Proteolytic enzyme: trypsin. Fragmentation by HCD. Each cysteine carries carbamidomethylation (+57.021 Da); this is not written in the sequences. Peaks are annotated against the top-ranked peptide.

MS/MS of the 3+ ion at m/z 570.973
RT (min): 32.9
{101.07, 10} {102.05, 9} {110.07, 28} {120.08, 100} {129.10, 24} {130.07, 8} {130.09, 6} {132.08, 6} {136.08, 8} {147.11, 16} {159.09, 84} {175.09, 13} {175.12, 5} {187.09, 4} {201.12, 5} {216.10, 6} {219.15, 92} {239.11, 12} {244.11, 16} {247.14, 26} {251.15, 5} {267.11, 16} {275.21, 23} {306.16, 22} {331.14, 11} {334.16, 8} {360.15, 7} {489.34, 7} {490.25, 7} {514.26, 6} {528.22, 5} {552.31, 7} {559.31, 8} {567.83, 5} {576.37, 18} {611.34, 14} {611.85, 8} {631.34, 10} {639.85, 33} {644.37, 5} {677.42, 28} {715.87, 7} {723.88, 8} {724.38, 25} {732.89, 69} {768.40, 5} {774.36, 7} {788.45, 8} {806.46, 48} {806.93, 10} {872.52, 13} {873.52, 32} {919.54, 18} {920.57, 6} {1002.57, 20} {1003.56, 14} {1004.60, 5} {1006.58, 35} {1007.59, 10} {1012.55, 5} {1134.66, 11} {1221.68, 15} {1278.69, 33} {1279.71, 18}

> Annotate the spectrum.
- 147.11: y1
- 275.21: y2
- 489.34: y4
- 576.37: y5
- 677.42: y6
- 806.46: y7
- 919.54: y8
- 1006.58: y9
- 1134.66: y10
- 567.83: y10²⁺
- 1221.68: y11
- 611.34: y11²⁺
- 1278.69: y12
- 639.85: y12²⁺
- 732.89: y13²⁺
- 247.14: b2
- 490.25: b4
- 129.10: y1-H2O
- 130.09: y1-NH3
- 788.45: y7-H2O
- 559.31: y10-NH3²⁺
- 631.34: y12-NH3²⁺
- 723.88: y13-H2O²⁺
- 724.38: y13-NH3²⁺
- 774.36: b7-H2O
- 219.15: a2
- 201.12: int SL
- 216.10: int SQ
- 244.11: int WG
- 331.14: int WGS
- 360.15: int GSQS
- 101.07: immonium Q
- 102.05: immonium E
- 120.08: immonium F
- 159.09: immonium W

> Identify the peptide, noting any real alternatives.
VFWGSQSLETSTIKK
Confidence: very high
Also possible: nothing close

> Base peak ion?
The identity of the m/z 120.08 peak is immonium F: the immonium ion of phenylalanine.

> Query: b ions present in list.
b2 and b4.

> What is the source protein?
RasGAP-activating-like protein 1 (RASAL1, O95294), residues 160 to 174.

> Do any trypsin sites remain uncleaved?
The enzyme failed to cut after K14, giving a count of 1.